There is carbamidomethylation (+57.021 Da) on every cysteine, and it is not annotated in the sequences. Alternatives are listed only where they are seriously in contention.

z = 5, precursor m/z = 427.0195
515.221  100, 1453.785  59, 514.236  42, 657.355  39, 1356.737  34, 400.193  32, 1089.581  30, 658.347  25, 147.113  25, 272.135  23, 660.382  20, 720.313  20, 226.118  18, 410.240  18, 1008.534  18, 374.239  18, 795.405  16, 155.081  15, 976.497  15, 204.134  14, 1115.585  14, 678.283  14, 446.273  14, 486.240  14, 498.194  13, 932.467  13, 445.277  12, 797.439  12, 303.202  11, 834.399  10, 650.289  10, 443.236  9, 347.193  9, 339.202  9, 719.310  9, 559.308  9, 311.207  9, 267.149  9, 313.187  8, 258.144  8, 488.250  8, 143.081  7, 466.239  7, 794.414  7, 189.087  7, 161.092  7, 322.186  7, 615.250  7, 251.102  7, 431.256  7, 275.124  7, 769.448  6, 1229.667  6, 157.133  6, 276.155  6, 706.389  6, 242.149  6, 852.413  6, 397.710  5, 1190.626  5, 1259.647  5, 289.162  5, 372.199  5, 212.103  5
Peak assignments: [(147.113, "y1 +K"), (276.155, "y2 +E"), (347.193, "y3 +A"), (657.355, "y6 +PNV"), (794.414, "y7 +H"), (397.710, "y7++"), (466.239, "y8++ +H"), (1115.585, "y10 +AI"), (1356.737, "y13 +GAI"), (1453.785, "y14 +P"), (272.135, "b2 +RD"), (400.193, "b3 +Q"), (515.221, "b4 +N(deam)"), (678.283, "b5 +Y"), (258.144, "y2-H2O"), (498.194, "b4-NH3"), (834.399, "b15-H2O++"), (372.199, "a3"), (650.289, "a5"), (155.081, "int(PG)"), (212.103, "int(PN)"), (226.118, "int(PGA)"), (242.149, "int(GAI)"), (275.124, "int(HH)"), (313.187, "int(GAIA)"), (322.186, "int(AIH)"), (339.202, "int(PGAI)"), (410.240, "int(PGAIA)")]
Leading candidate: RDQN(deam)YPGAIAIHHPNVAEK (high)
Calculated monoisotopic mass: 2130.0607 Da; Precursor error: +0.2 ppm; Protein: Protease 1 (P15636); Species: Achromobacter lyticus

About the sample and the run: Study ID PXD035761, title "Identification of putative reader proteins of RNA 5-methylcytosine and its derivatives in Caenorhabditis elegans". Sampled organism(s): Caenorhabditis elegans. Experimental condition: material: whole worm lysate, RNA bait pulldown; time: gravid adult; medium: NGM plates with E. coli HB101. Enzymatic digestion was performed using trypsin. Acquisition was done on Q Exactive. Fragment peaks have been charge-reduced to 1+ wherever their charge could be determined.